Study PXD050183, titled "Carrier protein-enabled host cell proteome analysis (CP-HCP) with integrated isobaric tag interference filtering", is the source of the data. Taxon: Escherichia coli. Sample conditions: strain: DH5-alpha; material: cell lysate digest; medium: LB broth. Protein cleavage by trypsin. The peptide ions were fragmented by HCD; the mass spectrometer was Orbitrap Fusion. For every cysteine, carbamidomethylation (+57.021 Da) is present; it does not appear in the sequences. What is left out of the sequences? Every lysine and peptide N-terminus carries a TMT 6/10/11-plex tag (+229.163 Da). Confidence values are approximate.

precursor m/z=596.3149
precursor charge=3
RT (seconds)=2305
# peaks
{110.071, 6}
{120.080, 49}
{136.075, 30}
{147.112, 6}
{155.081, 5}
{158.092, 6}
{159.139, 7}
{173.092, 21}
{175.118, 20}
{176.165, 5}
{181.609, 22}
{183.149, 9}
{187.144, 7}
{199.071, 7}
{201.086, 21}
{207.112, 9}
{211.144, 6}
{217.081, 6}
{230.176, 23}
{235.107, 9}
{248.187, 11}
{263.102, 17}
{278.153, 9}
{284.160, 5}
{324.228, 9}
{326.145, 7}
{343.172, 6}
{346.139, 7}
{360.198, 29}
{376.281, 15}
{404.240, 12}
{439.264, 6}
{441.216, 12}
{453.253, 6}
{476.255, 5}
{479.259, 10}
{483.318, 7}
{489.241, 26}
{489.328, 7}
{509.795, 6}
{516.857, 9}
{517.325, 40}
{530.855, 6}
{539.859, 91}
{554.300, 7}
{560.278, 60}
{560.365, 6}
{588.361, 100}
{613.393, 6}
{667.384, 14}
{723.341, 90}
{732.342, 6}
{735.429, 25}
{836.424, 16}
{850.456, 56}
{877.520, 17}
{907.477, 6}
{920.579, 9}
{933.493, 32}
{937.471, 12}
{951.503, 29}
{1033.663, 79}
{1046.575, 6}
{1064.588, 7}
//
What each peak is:
m/z 175.118: y1
m/z 360.198: y3
m/z 489.241: y4
m/z 560.278: y5
m/z 723.341: y6
m/z 836.424: y7
m/z 937.471: y8
m/z 404.240: b2
m/z 517.325: b3
m/z 588.361: b4
m/z 735.429: b5
m/z 850.456: b6
m/z 951.503: b7
m/z 1064.588: b8
m/z 158.092: y1-NH3
m/z 343.172: y3-NH3
m/z 933.493: b7-H2O
m/z 1046.575: b8-H2O
m/z 489.328: a3
m/z 560.365: a4
m/z 173.092: internal-AE-CO
m/z 199.071: internal-DT-H2O
m/z 201.086: internal-AE
m/z 207.112: internal-YA-CO
m/z 217.081: internal-DT
m/z 235.107: internal-YA
m/z 263.102: internal-FD
m/z 120.080: imm F
m/z 136.075: imm Y
Peptide: SSLAFDTLYAEGQR
Confidence: secure
Chemical formula: C76[13C]4H124N19[15N]O26 | Monoisotopic mass: 1785.9100 Da | Error: +7.2 ppm | Share of listed intensity explained: 62% | Bonds covered: 11 of 13 | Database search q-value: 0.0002 | Source protein: UvrABC system protein A (uvrA, Q8X5U9) | Precursor neutral mass: 1785.923 Da | Residues the ladder does not order: S1-S2, G12-Q13